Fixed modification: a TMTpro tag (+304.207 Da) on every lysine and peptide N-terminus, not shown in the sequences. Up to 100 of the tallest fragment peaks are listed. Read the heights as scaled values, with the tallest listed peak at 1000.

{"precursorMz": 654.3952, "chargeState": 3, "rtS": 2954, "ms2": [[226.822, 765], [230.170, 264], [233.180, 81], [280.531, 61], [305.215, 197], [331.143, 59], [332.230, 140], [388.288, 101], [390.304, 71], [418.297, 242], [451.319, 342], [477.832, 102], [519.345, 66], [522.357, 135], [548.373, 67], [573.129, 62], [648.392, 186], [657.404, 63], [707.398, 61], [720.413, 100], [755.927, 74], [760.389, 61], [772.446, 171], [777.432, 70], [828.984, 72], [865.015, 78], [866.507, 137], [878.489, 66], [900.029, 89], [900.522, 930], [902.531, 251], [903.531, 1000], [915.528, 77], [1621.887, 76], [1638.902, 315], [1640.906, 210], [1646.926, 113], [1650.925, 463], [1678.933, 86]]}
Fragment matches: 305.22 = intact tag | 390.30 = a1 | 418.30 = b1 | 451.32 = y1 | 477.83 = y3++ | 519.35 = b2 | 522.36 = y2 | 648.39 = b3 | 657.40 = y6++ | 720.41 = b7++ | 755.93 = b8++ | 772.45 = y8++ | 777.43 = b4 | 878.49 = b5
Suggested sequence: LTEETEKAK
Assignment confidence: very strong
Mass error: -1.3 ppm
Intensity explained: 25%
Bonds covered: 8 of 8
Protein match: Uncharacterized protein (Bd2697, Q6MJS2)
Residues: 344-352
Organism: Bdellovibrio bacteriovorus
Neutral mass: 1960.164 Da

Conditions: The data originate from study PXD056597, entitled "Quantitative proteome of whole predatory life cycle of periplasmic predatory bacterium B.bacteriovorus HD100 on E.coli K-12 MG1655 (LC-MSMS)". Source species: Bdellovibrio bacteriovorus HD100. Recorded for this sample: strain: HD100 and K-12 MG1655; material: cell pellet; genotype: wild type; medium: Ca/HEPES buffer. Digestion enzyme: trypsin. Spectra were acquired on Orbitrap Fusion Lumos.